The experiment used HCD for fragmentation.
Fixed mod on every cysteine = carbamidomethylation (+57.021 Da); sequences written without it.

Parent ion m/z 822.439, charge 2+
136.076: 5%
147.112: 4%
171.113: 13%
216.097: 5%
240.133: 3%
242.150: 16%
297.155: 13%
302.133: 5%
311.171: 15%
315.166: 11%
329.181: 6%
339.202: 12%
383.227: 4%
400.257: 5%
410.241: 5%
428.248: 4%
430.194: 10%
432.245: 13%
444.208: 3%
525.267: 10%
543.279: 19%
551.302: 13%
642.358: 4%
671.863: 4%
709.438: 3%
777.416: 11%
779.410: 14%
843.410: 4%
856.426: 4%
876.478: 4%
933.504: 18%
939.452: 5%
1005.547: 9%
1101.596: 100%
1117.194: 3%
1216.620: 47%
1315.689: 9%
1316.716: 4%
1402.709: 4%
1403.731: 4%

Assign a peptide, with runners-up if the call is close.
{"IGASVDPAGVTMIDAVK": "near certain, 99%"}

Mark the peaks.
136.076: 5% [unknown]
147.112: 4% [y1]
171.113: 13% [b2]
216.097: 5% [internal-GAS]
240.133: 3% [unknown]
242.150: 16% [b3]
297.155: 13% [unknown]
302.133: 5% [internal-SVD]
311.171: 15% [b4-H2O]
315.166: 11% [internal-GASV]
329.181: 6% [b4]
339.202: 12% [unknown]
383.227: 4% [unknown]
400.257: 5% [a5]
410.241: 5% [b5-H2O]
428.248: 4% [b5]
430.194: 10% [unknown]
432.245: 13% [y4]
444.208: 3% [unknown]
525.267: 10% [b6-H2O]
543.279: 19% [b6]
551.302: 13% [y11++]
642.358: 4% [unknown]
671.863: 4% [unknown]
709.438: 3% [unknown]
777.416: 11% [y7]
779.410: 14% [unknown]
843.410: 4% [unknown]
856.426: 4% [unknown]
876.478: 4% [y8]
933.504: 18% [y9]
939.452: 5% [unknown]
1005.547: 9% [unknown]
1101.596: 100% [y11]
1117.194: 3% [unknown]
1216.620: 47% [y12]
1315.689: 9% [y13]
1316.716: 4% [unknown]
1402.709: 4% [y14]
1403.731: 4% [unknown]

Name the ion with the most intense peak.
m/z 1101.596 is due to y11, that is, the last 11 residues (PAGVTMIDAVK), charge 1+.

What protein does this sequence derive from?
E3 ubiquitin-protein ligase UBR4 (UBR4, Q5T4S7), residues 2405 to 2421.

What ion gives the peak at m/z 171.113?
m/z 171.113: b2, the first 2 residues (IG), charge 1+.